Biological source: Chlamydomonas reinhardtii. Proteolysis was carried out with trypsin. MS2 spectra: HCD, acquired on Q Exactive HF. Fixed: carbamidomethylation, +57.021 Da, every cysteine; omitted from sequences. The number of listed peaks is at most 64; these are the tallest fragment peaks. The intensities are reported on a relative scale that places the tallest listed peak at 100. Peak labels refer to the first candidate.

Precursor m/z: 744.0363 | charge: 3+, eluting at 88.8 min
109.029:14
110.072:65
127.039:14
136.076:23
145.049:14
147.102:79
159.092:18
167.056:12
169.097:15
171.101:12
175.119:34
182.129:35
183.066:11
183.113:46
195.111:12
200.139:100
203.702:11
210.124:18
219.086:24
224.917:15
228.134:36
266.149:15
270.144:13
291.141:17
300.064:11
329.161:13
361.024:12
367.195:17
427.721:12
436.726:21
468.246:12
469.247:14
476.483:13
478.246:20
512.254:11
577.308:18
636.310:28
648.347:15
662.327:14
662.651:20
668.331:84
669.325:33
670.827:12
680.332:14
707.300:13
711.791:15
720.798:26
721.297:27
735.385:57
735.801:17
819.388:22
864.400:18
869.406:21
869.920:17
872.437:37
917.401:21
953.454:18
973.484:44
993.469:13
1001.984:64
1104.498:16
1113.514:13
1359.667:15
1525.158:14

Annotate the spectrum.
Imm-H (110.072), Imm-Y (136.076), internal PA (169.097), y1 (175.119), internal PP (195.111), a2 (200.139), b2-H2O (210.124), b2 (228.134), internal PPA (266.149), internal PAT (270.144), internal PPAT (367.195), y8-H2O++ (427.721), y8++ (436.726), y4 (478.246), y5 (577.308), y6 (648.347), y13-H2O++ (670.827), y7 (735.385), y16++ (869.406), y8 (872.437), y18++ (953.454), y9 (973.484), y19-NH3++ (993.469), y19++ (1001.984)

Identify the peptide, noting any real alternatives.
1. QVPPATYDGTNITHSAVATMR 0.99